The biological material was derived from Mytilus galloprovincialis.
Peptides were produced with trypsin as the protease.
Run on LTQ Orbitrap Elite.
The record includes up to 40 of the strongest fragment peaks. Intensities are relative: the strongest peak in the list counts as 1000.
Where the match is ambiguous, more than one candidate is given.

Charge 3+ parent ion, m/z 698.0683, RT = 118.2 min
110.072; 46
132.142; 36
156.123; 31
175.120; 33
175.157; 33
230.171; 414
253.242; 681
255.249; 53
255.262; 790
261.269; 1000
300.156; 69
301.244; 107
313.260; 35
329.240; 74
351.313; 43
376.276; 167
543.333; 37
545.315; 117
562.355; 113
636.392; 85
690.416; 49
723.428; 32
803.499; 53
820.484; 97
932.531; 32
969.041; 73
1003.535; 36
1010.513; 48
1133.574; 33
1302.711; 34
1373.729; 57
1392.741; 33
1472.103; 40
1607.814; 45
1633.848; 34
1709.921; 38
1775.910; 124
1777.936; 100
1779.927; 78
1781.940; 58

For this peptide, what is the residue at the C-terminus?
K (lysine).

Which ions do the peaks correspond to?
376.276 y1, 562.355 y2, 690.416 y3, 803.499 y4, 932.531 y5, 329.240 b1, 545.315 b3, 636.392 y6-18^2, 301.244 a1, 230.171 whole tag

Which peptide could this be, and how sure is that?
(+229.16)-VTDEEK(+229.16)ELQWK(+229.16) [0.99]

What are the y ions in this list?
y1, y2, y3, y4 and y5.

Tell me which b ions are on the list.
b1 and b3.

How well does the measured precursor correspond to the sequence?
We calculate m/z 698.0680, so the error is +0.5 ppm.